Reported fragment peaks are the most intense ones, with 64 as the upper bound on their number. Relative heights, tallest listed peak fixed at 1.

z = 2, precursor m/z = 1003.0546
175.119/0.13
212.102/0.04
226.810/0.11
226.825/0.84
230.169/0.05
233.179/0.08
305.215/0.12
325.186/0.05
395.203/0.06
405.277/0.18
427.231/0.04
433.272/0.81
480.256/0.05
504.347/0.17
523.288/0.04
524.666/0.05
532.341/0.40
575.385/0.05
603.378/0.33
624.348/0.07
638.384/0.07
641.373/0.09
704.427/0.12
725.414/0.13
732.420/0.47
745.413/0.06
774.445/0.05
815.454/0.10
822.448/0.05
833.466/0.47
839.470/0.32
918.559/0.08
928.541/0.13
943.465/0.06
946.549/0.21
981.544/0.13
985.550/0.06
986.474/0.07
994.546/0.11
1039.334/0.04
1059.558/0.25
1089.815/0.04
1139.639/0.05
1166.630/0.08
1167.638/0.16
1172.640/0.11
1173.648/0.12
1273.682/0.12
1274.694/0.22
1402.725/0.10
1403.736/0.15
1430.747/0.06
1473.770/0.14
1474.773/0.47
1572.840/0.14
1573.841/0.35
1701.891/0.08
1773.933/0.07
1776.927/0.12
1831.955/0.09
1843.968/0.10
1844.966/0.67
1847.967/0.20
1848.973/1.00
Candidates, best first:
#1 [TMTpro]-QVAETIGYPTPNLAAR [0.99]
Chemical formula: C83[13C]7H146N22[15N]2O27; Monoisotopic mass: 2004.0965 Da; Matched intensity: 51%; Precursor neutral mass: 2004.095 Da
Assigned peaks: 175.119 (y1), 641.373 (y6), 839.470 (y8), 1059.558 (y10), 1172.640 (y11), 1273.682 (y12), 1402.725 (y13), 1473.770 (y14), 1572.840 (y15), 433.272 (b1), 532.341 (b2), 603.378 (b3), 732.420 (b4), 833.466 (b5), 946.549 (b6), 1166.630 (b8), 624.348 (y6-NH3), 822.448 (y8-NH3), 815.454 (b5-H2O), 928.541 (b6-H2O), 405.277 (a1), 504.347 (a2), 575.385 (a3), 704.427 (a4), 918.559 (a6), 994.546 (parent-NH3++), 212.102 (internal-PN), 325.186 (internal-PNL), 523.288 (internal-PTPNL), 305.215 (intact tag), 1173.648 (y11 M+1), 1403.736 (y13 M+1)

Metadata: The digesting enzyme was trypsin. Acquired on Orbitrap Fusion Lumos.